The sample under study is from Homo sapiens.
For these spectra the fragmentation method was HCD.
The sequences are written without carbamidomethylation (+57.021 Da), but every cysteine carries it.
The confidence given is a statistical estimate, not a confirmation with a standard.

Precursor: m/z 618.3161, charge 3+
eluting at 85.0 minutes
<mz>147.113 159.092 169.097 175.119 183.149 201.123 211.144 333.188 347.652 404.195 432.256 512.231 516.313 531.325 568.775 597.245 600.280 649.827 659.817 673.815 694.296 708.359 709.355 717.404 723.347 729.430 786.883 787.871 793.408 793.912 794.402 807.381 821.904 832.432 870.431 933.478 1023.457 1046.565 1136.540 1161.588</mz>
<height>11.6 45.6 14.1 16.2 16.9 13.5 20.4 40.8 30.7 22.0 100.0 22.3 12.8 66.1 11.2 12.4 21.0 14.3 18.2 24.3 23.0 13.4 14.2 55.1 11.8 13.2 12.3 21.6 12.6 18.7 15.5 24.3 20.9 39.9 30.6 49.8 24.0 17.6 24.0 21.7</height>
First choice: LPALCHDITDWVVGTR
How sure: 0.99
PTMs: only the fixed ones; Calculated monoisotopic mass: 1851.9302 Da; Cleavages seen: 12 of 15; Species: Homo sapiens; Measured neutral mass: 1851.926 Da; Residues whose order the peaks leave open: A3-C5, G14-T15
Marked peaks: 159.092 imm W, 169.097 internal-PA, 175.119 y1, 183.149 a2, 211.144 b2, 333.188 y3, 404.195 b7++, 432.256 y4, 531.325 y5, 568.775 b10++, 649.827 y11++, 694.296 internal-PALCHD, 717.404 y6, 807.381 b7, 821.904 y14++, 832.432 y7, 870.431 y15++, 933.478 y8, 1046.565 y9, 1136.540 b10, 1161.588 y10